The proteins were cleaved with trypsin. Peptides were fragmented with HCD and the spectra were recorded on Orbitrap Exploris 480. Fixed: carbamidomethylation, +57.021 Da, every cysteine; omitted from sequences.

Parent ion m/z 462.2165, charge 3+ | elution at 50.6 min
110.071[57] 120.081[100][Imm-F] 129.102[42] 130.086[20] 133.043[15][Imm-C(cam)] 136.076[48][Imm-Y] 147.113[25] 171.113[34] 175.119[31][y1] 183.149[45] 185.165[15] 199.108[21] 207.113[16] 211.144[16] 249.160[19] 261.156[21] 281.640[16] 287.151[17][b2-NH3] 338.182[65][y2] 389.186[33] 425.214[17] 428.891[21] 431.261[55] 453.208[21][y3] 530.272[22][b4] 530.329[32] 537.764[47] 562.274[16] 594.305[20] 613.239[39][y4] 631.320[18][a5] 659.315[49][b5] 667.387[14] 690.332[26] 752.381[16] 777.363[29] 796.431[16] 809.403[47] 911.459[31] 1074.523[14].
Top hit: FRPEELCDYR (secure, 99%)
Molecular formula: C60H89N17O19S; Calculated monoisotopic mass: 1383.6241 Da; Precursor mass error: +2.5 ppm; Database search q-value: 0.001; Precursor neutral mass: 1383.628 Da; Termini: one end was not made by the enzyme